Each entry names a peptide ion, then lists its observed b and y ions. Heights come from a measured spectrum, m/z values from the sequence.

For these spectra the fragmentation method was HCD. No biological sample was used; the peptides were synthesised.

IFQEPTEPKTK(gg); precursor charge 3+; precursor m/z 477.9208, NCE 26
261.160 400 b2
294.179 230 y4^2+
362.203 90 y2
389.218 160 b3
457.751 579 y7^2+
518.261 210 b4
522.272 60 y8^2+
586.301 160 y9^2+
587.351 999 y4
615.314 40 b5
659.836 300 y10^2+
716.394 150 y5
817.441 70 y6
845.404 50 b7
914.494 609 y7
1043.537 90 y8

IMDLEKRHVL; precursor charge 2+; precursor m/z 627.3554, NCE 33
132.102 60 y1
245.132 160 b2
326.716 50 y5^2+
360.159 470 b3
368.229 130 y3
447.780 220 y7^2+
505.293 380 y8^2+
512.274 110 b8^2+
524.330 180 y4
561.808 270 b9^2+
570.813 999 y9^2+
652.425 410 y5
781.468 380 y6
886.482 80 b7
894.552 360 y7
1009.579 999 y8
1023.540 70 b8
1140.619 380 y9

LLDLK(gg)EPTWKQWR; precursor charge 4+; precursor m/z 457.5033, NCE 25
175.119 20 y1
227.175 260 b2
309.180 20 y4^2+
334.515 120 y7^3+
342.202 190 b3
349.216 20 b5^2+
361.198 30 y2
402.219 60 y5^2+
413.737 20 b6^2+
452.743 90 y6^2+
455.286 40 b4
458.242 170 y9^3+
462.263 20 b7^2+
489.257 100 y3
495.937 250 y10^3+
501.269 999 y7^2+
534.279 559 y11^3+
565.791 300 y8^2+
571.974 609 y12^3+
617.352 70 y4
686.860 400 y9^2+
697.424 20 b5
743.402 110 y10^2+
800.915 110 y11^2+
803.431 60 y5
826.467 30 b6
904.479 30 y6
1001.532 50 y7

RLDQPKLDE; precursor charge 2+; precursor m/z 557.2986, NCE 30
148.060 90 y1
263.087 210 y2
270.192 20 b2
305.669 30 b5^2+
369.716 150 b6^2+
376.171 130 y3
385.219 380 b3
426.259 779 b7^2+
483.772 999 b8^2+
504.266 30 y4
513.278 789 b4
601.319 160 y5
610.331 80 b5
729.378 60 y6
738.426 539 b6
851.510 90 b7
966.537 30 b8

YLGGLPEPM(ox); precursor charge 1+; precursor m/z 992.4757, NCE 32
166.053 50 y1
263.106 999 y2
277.155 20 b2
391.198 90 b4
489.201 250 y4
504.282 30 b5
730.377 20 b7